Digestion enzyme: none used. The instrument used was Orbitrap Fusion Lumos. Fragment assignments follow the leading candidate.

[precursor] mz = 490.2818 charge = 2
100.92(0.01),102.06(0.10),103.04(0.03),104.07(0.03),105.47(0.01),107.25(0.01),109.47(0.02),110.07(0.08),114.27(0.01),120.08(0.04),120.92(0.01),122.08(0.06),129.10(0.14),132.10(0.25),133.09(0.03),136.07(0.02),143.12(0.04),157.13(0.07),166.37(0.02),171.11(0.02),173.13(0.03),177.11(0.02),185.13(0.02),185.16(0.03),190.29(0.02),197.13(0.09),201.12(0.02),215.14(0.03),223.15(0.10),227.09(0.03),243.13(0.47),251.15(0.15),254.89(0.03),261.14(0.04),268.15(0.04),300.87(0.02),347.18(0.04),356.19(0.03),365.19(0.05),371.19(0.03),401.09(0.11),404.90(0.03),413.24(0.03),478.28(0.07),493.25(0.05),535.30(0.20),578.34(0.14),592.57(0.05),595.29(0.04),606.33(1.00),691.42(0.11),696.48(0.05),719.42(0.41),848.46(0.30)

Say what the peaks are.
y1 +L (132.10); y2 +E (261.14); b2 +HI (251.15); b3 +N (365.19); b4 +I (478.28); b5 +G (535.30); b5++ (268.15); b6 +A (606.33); b7 +L (719.42); b8 +E (848.46); y2-H2O (243.13); b3-H2O (347.18); a2 (223.15); a6 (578.34); a7 (691.42); internal-IG-CO (143.12); internal-AL-CO (157.13); internal-IG (171.11); internal-AL (185.13); internal-NIGA (356.19); internal-GALE (371.19); immonium E (102.06); immonium H (110.07)

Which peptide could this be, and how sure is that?
HINIGALEL (confidence 99%)